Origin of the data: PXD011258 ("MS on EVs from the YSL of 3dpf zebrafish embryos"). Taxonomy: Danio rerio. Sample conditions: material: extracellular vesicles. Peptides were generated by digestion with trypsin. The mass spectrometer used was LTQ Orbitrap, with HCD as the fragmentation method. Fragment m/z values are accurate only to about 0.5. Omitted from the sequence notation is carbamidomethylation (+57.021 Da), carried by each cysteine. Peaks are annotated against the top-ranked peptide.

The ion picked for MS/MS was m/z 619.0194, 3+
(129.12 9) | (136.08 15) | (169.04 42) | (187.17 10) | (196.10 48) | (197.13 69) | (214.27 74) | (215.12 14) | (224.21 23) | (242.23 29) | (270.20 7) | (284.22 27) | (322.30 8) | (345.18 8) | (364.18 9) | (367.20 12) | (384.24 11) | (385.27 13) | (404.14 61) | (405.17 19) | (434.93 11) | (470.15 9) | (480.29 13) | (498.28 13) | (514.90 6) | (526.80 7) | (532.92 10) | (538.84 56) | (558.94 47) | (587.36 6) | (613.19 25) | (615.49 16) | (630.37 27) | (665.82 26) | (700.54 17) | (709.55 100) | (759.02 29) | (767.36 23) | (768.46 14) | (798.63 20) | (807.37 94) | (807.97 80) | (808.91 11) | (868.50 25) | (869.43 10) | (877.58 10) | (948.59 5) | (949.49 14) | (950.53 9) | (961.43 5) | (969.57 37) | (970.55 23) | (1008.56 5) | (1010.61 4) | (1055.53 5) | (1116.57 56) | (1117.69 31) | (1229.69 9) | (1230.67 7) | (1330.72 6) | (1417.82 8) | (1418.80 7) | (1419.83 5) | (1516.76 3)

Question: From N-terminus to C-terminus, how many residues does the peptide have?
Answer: Length: 17 residues.

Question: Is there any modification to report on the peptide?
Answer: Modifications to report: none.

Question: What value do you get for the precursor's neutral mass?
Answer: A neutral mass of 1854.036 Da follows from (m/z − 1.00728) × 3.

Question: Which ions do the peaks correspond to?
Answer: 345.18 y3 +LGR, 630.37 y6 +ATL, 767.36 y7 +H, 384.24 y7^2, 868.50 y8 +T, 969.57 y9 +T, 1116.57 y10 +F, 558.94 y10^2, 1229.69 y11 +I, 615.49 y11^2, 1330.72 y12 +T, 665.82 y12^2, 1417.82 y13 +S, 709.55 y13^2, 1516.76 y14 +V, 759.02 y14^2, 807.37 y15^2 +P, 538.84 y15^3, 242.23 b2 +QL, 700.54 y13-18^2, 798.63 y15-18^2, 224.21 b2-18, 214.27 a2, 434.93 y8^2 or b8-18^2, 768.46 y7+i, 869.43 y8+i, 970.55 y9+i, 1117.69 y10+i, 1230.67 y11+i, 1418.80 y13+i

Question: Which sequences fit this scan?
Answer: QLPVSTIFTTHATLLGR, high, 99%

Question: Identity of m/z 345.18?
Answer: The signal at m/z 345.18 corresponds to y3, namely the last 3 residues (LGR), charge 1+.